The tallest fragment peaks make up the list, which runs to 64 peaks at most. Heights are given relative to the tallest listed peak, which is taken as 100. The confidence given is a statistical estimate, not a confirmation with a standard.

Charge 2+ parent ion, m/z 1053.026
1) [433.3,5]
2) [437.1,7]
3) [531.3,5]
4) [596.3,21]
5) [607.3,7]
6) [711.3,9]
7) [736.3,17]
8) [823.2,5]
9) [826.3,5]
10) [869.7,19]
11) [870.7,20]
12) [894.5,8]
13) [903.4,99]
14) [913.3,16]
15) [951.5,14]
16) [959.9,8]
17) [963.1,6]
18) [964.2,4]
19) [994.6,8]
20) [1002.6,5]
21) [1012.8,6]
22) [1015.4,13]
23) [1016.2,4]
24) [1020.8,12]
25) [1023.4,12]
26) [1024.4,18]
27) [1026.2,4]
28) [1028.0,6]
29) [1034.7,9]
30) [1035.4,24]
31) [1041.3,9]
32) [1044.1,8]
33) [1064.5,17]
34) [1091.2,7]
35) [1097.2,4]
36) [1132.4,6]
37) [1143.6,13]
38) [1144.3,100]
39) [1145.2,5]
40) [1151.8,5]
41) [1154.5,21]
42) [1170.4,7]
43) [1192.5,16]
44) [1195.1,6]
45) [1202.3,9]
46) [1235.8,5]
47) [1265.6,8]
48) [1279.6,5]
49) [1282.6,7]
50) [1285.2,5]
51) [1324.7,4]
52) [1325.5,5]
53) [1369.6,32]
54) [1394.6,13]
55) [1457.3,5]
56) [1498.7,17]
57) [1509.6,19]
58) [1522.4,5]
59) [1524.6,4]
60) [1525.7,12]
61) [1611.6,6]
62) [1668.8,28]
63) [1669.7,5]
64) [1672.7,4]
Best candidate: WLHGLESQIQSDDYGK(tmt)
Reliability: 99%
Mods: a TMT 6/10/11-plex tag on K16
Elemental formula: C91[13C]4H142N23[15N]O30
Theoretical neutral mass: 2104.0428 Da
Backbone bonds with an ion: 14 of 15
Protein: Spectrin beta chain, non-erythrocytic 1 (SPTBN1, Q01082)
Protein positions: 1395-1410
Organism: Homo sapiens
Measured neutral mass: 2104.037 Da
Peak identities: 433.3 = y2, 596.3 = y3, 711.3 = y4, 826.3 = y5, 913.3 = y6, 1041.3 = y7, 1154.5 = y8, 1282.6 = y9, 1369.6 = y10, 1498.7 = y11, 1611.6 = y12, 1668.8 = y13, 903.4 = y14^2, 959.9 = y15^2, 437.1 = b3, 607.3 = b5, 736.3 = b6, 823.2 = b7, 951.5 = b8, 1064.5 = b9, 1192.5 = b10, 1279.6 = b11, 1394.6 = b12, 1509.6 = b13, 1672.7 = b14, 1023.4 = y7-H2O, 1024.4 = y7-NH3, 1265.6 = y9-NH3, 894.5 = y14-H2O^2, 1044.1 = precursor-H2O^2, 1669.7 = y13 13C

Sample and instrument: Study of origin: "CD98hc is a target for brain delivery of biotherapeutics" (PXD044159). Species sampled: Homo sapiens. Digest: trypsin. These are CID spectra acquired on Orbitrap Fusion. MS2 resolution: low (0.5 m/z tolerance).